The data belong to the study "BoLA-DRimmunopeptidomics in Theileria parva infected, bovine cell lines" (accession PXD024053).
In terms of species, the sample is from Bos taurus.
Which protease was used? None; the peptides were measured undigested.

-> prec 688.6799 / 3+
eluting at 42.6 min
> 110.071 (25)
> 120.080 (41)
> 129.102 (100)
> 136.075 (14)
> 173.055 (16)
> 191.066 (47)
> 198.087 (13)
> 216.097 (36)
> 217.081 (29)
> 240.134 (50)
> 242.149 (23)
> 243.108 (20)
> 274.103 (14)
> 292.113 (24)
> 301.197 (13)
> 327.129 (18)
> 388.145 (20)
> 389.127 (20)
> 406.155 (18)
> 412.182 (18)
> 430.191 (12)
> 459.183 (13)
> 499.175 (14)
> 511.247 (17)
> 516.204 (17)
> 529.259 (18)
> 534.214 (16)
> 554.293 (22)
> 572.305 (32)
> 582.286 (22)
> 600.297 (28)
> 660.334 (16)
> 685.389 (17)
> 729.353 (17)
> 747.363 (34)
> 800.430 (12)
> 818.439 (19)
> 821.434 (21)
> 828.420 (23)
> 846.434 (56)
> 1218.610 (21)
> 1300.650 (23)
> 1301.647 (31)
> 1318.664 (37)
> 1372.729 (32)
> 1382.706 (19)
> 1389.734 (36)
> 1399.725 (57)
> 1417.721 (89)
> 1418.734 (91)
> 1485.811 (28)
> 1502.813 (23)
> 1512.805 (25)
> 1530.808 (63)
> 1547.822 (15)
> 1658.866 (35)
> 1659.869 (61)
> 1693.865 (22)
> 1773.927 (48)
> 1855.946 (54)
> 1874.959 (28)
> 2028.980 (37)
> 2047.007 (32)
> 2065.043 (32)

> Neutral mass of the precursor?
Evaluating 3 × (m/z − 1.00728) gives 2063.018 Da.

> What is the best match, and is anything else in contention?
EKGDVAFVKDQTVIQNTDG
How sure: confident

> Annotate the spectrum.
1418.734 [b13 isotope]; 1417.721 [b13]; 1530.808 [b14]; 1659.869 [b15 isotope]; 1399.725 [b13-18]; 846.434 [b8]; 1855.946 [b17-18]; 240.134 [b2-18]; 191.066 [y2]; 120.080 [imm. F]; 1318.664 [b12]; 216.097 [internal NT]; 1389.734 [a13]; 1658.866 [b15]; 747.363 [b7]; 572.305 [a6]; 1301.647 [b12-18 isotope]; 217.081 [internal TD]; 600.297 [b6]; 1512.805 [b14-18]; 292.113 [y3]; 242.149 [internal IQ]; 828.420 [b8-18]; 1300.650 [b12-18]; 1502.813 [a14]; 582.286 [b6-18]; 243.108 [internal QN]; 388.145 [y4-18]; 389.127 [y4-17]; 818.439 [a8]; 529.259 [b5]; 406.155 [y4]; 412.182 [b4-18]; 511.247 [b5-18]; 516.204 [y5-18]; 729.353 [b7-18]; 534.214 [y5]; 173.055 [y2-18]; 274.103 [y3-18]; 198.087 [internal NT-18]; 459.183 [internal QNTD]; 430.191 [b4]